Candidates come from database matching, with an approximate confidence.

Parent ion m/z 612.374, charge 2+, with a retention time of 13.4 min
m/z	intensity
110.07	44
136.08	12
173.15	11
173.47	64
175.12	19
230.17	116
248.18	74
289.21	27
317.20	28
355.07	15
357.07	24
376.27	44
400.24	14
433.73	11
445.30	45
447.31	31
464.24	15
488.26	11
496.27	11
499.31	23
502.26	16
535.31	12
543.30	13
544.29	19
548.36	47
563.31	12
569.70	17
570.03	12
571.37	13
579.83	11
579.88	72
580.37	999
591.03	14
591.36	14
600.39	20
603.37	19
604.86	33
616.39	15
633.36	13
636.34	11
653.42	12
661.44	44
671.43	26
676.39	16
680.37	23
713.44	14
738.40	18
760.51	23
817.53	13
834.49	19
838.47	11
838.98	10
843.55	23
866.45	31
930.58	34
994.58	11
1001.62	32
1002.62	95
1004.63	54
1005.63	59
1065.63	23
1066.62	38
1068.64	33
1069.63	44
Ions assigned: y1 +K[TMT6plex] (376.27), y2 +A (447.31), y3 +T (548.36), y4 +I (661.44), y5 +V (760.51), b1 +[TMT6plex]-S (317.20), b2 +M[Oxidation] (464.24), b3 +V (563.31), b4 +I (676.39), y6-CH4SO (843.55), b2-CH4SO (400.24), b3-CH4SO (499.31), b5-CH4SO (713.44), a1 (289.21), a3 (535.31), precursor-CH4SO^2+ (580.37), precursor-H2O^2+ (603.37), intact tag (230.17)
Best candidate: [TMT6plex]-SM[Oxidation]VITAK[TMT6plex] (probable)
Elemental formula: C48[13C]8H100N10[15N]2O15S; Calculated mass: 1222.7361 Da; Share of listed intensity explained: 55%; Bond coverage: 6 of 6; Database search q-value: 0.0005; Order not fixed by the main ion series: none

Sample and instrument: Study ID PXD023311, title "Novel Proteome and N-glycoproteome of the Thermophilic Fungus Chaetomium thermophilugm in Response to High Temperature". The sample was obtained from Thermochaetoides thermophila. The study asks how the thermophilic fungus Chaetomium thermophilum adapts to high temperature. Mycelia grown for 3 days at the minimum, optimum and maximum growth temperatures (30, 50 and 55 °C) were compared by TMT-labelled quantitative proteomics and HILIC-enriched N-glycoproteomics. The sample: strain: CGMCC 3.17990; material: mycelium; medium: CCM medium; time: 3 days growth; temperature: 30, 50 and 55 °C mixed in one TMT set; fraction: 16. The sample was digested using trypsin. Recorded with HCD fragmentation (instrument: Q Exactive Plus).